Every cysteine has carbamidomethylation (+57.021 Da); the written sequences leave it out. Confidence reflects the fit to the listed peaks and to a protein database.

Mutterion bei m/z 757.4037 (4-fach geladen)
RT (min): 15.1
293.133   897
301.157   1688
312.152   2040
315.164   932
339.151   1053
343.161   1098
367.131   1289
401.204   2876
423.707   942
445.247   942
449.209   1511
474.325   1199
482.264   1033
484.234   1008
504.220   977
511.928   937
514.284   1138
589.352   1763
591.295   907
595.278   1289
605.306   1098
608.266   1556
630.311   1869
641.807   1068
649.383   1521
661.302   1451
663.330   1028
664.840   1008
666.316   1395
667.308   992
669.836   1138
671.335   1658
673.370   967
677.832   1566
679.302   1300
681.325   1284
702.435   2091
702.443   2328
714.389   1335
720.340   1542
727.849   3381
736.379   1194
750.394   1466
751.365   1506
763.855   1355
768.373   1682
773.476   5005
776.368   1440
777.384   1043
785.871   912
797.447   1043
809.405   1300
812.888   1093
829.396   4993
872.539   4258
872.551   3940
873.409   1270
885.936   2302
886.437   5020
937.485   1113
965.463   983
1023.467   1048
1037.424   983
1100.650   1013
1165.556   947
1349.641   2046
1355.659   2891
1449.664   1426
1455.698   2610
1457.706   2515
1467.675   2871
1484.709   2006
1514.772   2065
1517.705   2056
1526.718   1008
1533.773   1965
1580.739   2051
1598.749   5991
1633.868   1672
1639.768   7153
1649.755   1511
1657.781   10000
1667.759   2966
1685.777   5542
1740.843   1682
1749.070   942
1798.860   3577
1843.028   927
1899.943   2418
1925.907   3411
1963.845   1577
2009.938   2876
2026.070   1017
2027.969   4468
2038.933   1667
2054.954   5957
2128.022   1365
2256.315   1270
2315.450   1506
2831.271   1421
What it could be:
1) WSSHRRTQSTQENSLQEVVAIDTLLK, probability 90%
PTMs: none
Monoisotopic mass: 3025.5581 Da
Cleavages seen: 11 of 25
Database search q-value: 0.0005
Protein: Protein SRL3 (SRL3, P36167)
Residues: 216-241
Precursor neutral mass: 3025.586 Da
Order not shown by the fragments: W1-Q11, E17-V18, T23-K26
Peak annotations: y4 (474.325) | y5 (589.352) | y6 (702.443) | y7 (773.476) | y8 (872.551) | y10 (1100.650) | b11 (1355.659) | b12 (1484.709) | b13 (1598.749) | b14 (1685.777) | b15 (1798.860) | b10-H2O^2+ (605.306) | b12-NH3 (1467.675) | b13-H2O (1580.739) | b14-H2O (1667.759) | b17-NH3 (2038.933) | a14 (1657.781) | int NSL (315.164) | int AIDT (401.204)

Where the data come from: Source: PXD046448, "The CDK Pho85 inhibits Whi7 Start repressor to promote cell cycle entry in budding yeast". The sample under study is from Saccharomyces cerevisiae. Recorded for this sample: genotype: wild type; method: TiO2 phospho enrichment, timsTOF Flex ddaPASEF. The proteins had been digested by trypsin.